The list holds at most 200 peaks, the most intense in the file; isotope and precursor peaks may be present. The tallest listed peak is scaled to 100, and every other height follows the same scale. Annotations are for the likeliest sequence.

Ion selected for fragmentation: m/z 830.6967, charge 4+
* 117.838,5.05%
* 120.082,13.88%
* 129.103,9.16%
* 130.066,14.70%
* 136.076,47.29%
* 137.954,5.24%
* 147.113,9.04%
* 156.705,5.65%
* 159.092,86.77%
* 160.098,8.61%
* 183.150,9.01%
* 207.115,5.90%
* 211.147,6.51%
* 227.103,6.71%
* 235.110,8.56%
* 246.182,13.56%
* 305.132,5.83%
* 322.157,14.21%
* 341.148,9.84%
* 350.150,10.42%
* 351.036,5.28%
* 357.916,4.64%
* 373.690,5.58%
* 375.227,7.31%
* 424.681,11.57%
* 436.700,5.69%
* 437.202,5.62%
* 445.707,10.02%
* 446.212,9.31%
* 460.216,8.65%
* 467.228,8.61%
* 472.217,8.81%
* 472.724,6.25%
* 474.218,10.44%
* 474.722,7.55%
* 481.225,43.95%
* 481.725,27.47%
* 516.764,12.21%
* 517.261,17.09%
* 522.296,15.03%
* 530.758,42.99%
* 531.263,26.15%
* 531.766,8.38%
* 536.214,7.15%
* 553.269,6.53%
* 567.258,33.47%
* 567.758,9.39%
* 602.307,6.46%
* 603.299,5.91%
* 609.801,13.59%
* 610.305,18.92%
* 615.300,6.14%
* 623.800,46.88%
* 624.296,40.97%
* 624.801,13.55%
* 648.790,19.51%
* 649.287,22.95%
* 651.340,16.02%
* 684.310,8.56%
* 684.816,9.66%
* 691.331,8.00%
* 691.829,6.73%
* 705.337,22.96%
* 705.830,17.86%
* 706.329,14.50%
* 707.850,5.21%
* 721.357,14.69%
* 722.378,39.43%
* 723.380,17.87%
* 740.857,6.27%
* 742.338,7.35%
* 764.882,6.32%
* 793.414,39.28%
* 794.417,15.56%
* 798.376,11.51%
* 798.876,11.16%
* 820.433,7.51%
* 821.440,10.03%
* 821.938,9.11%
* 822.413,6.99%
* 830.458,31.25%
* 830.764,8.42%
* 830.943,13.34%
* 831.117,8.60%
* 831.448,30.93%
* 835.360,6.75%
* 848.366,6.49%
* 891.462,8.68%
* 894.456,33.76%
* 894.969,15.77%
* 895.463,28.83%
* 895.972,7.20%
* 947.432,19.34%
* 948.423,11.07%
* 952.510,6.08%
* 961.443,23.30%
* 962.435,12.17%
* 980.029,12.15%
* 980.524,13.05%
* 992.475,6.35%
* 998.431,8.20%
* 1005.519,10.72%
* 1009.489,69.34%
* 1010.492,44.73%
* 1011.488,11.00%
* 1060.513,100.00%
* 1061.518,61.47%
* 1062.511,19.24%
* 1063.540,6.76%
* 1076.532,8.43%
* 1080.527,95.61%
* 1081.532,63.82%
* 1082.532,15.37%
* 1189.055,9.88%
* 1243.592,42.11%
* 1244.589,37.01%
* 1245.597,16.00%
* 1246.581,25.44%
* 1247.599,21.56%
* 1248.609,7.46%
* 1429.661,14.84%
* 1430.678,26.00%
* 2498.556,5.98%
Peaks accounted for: 147.11: y1, 246.18: y2, 721.36: y6, 820.43: y7, 891.46: y8, 1005.52: y9, 1076.53: y10, 764.88: b15++, 821.44: b16++, 894.97: b17++, 980.03: b19++, 129.10: y1-H2O, 602.31: y5-H2O, 120.08: immonium F, 821.94: b16++ isotope, 895.46: b17++ isotope, 895.97: b17++ 2nd isotope, 980.52: b19++ isotope
Match: EMVKGDLAEALKGADIFIGVSVANAVTQDMVK (90%)
PTMs: none | Theoretical neutral mass: 3318.7204 Da | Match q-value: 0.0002 | Stretches of unproven order: E1-D15, I18-G19, V20-V22, T27-M30
Likely also present: IPENPHDSAVWYADTAAEFEVK, charge 3, m/z 830.40; its peaks: 211.15: b2, 375.23: y3, 522.30: y4, 651.34: y5, 722.38: y6, 793.41: y7, 894.46: y8, 961.44: b9, 1009.49: y9, 1060.51: b10, 1080.53: y10, 1243.59: y11

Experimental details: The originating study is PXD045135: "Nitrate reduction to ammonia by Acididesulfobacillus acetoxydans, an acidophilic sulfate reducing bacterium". The biological source of the sample is Acididesulfobacillus acetoxydans. Conditions of this sample: strain: DSM 29876; material: cells; medium: anoxic basal medium with glycerol and yeast extract; time: mid-exponential phase; treatment: nitrate as electron acceptor (20 mM nitrate). The peptides come from proteins digested with trypsin. How were the spectra acquired? On Orbitrap Exploris 480, using HCD.